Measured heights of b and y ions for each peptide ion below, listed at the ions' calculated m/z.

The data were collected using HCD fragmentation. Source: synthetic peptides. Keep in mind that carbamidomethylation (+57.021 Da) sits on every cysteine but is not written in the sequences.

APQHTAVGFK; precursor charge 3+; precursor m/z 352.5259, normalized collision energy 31
m/z: 147.113; i: 100; ann: y1
m/z: 169.097; i: 18; ann: b2
m/z: 225.639; i: 7; ann: y4(2+)
m/z: 261.158; i: 2; ann: y5(2+)
m/z: 268.135; i: 14; ann: b5(2+)
m/z: 294.181; i: 26; ann: y2
m/z: 303.653; i: 18; ann: b6(2+)
m/z: 311.682; i: 1; ann: y6(2+)
m/z: 351.203; i: 77; ann: y3
m/z: 380.211; i: 14; ann: y7(2+)
m/z: 434.215; i: 11; ann: b4
m/z: 444.240; i: 7; ann: y8(2+)
m/z: 450.271; i: 65; ann: y4
m/z: 492.767; i: 84; ann: y9(2+)
m/z: 521.308; i: 38; ann: y5
m/z: 535.262; i: 26; ann: b5
m/z: 606.299; i: 10; ann: b6
m/z: 622.356; i: 46; ann: y6
m/z: 705.368; i: 2; ann: b7
m/z: 759.415; i: 73; ann: y7
m/z: 762.389; i: 2; ann: b8
m/z: 887.473; i: 7; ann: y8

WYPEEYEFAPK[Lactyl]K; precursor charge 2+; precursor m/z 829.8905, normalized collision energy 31
m/z: 147.113; i: 30; ann: y1
m/z: 347.229; i: 17; ann: y2
m/z: 350.150; i: 24; ann: b2
m/z: 396.219; i: 1; ann: y6(2+)
m/z: 444.282; i: 100; ann: y3
m/z: 447.203; i: 4; ann: b3
m/z: 515.319; i: 44; ann: y4
m/z: 576.245; i: 1; ann: b4
m/z: 655.319; i: 51; ann: y10(2+)
m/z: 662.387; i: 28; ann: y5
m/z: 736.851; i: 4; ann: y11(2+)
m/z: 791.430; i: 18; ann: y6
m/z: 954.493; i: 1; ann: y7
m/z: 997.394; i: 3; ann: b7
m/z: 1083.536; i: 28; ann: y8
m/z: 1212.578; i: 8; ann: y9
m/z: 1215.499; i: 4; ann: b9
m/z: 1309.631; i: 42; ann: y10
m/z: 1312.552; i: 2; ann: b10

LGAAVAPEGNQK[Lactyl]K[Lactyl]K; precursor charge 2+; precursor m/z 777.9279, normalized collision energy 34
m/z: 147.113; i: 20; ann: y1
m/z: 171.113; i: 17; ann: b2
m/z: 242.150; i: 34; ann: b3
m/z: 313.187; i: 34; ann: b4
m/z: 347.229; i: 7; ann: y2
m/z: 412.255; i: 11; ann: b5
m/z: 483.293; i: 4; ann: b6
m/z: 536.785; i: 8; ann: y8(2+)
m/z: 547.345; i: 9; ann: y3
m/z: 572.304; i: 4; ann: y9(2+)
m/z: 675.404; i: 3; ann: y4
m/z: 789.446; i: 3; ann: y5
m/z: 846.468; i: 12; ann: y6
m/z: 975.511; i: 7; ann: y7
m/z: 1072.563; i: 100; ann: y8
m/z: 1143.600; i: 53; ann: y9
m/z: 1242.669; i: 10; ann: y10

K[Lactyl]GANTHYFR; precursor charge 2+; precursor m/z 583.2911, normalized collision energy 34
m/z: 175.119; i: 29; ann: y1
m/z: 258.145; i: 29; ann: b2
m/z: 311.658; i: 5; ann: y4(2+)
m/z: 322.187; i: 35; ann: y2
m/z: 329.182; i: 40; ann: b3
m/z: 362.182; i: 3; ann: y5(2+)
m/z: 419.204; i: 5; ann: y6(2+)
m/z: 443.225; i: 9; ann: b4
m/z: 454.722; i: 7; ann: y7(2+)
m/z: 483.233; i: 21; ann: y8(2+)
m/z: 485.251; i: 48; ann: y3
m/z: 544.273; i: 4; ann: b5
m/z: 622.310; i: 43; ann: y4
m/z: 681.331; i: 8; ann: b6
m/z: 723.357; i: 35; ann: y5
m/z: 837.400; i: 38; ann: y6
m/z: 844.395; i: 6; ann: b7
m/z: 908.437; i: 43; ann: y7
m/z: 965.459; i: 100; ann: y8
m/z: 991.463; i: 3; ann: b8

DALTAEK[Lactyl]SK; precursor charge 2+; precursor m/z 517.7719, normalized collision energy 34
m/z: 147.113; i: 4; ann: y1
m/z: 187.071; i: 41; ann: b2
m/z: 234.145; i: 10; ann: y2
m/z: 300.155; i: 12; ann: b3
m/z: 368.198; i: 2; ann: y6(2+)
m/z: 401.203; i: 11; ann: b4
m/z: 424.740; i: 1; ann: y7(2+)
m/z: 434.261; i: 20; ann: y3
m/z: 563.304; i: 24; ann: y4
m/z: 634.341; i: 55; ann: y5
m/z: 735.388; i: 100; ann: y6
m/z: 848.472; i: 20; ann: y7